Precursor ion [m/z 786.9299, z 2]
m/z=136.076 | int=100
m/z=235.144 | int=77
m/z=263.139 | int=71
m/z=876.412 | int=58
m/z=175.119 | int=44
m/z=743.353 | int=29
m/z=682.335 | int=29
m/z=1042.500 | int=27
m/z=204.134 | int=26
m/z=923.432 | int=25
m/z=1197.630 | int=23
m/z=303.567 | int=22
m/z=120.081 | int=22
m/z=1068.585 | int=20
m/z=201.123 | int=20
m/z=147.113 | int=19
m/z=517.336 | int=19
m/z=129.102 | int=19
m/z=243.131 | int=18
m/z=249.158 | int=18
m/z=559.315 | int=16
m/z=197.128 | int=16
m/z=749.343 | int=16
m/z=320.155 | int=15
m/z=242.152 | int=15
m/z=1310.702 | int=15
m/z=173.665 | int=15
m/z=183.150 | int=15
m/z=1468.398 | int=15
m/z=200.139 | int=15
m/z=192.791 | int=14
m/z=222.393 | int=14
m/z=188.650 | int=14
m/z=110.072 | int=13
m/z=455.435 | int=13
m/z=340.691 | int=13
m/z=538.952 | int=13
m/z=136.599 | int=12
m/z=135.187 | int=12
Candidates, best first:
1. VYLETYTSVLTVGK | 0.90
Modified residues: none
Formula: C73H117N15O23
Calculated mass: 1571.8447 Da
Precursor mass error: +0.4 ppm
Cleavages seen: 6 of 13
Protein's organism: Bos taurus
Observed mass: 1571.845 Da
Peak identities: 136.076 [imm. Y]; 235.144 [a_2]; 263.139 [b_2]; 204.134 [y_2]; 1197.630 [y_11]; 1068.585 [y_10]; 147.113 [y_1]; 517.336 [y_5]; 129.102 [y_1-H2O]; 1310.702 [y_12]

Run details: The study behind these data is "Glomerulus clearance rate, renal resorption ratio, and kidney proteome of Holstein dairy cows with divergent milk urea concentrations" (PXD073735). Sample: Bos taurus. Sample conditions: strain: German Holstein; material: kidney cortex and medulla; medium: total mixed ration, 15% crude protein. Digestion enzyme: trypsin. Mass spectrometer used: Q Exactive HF.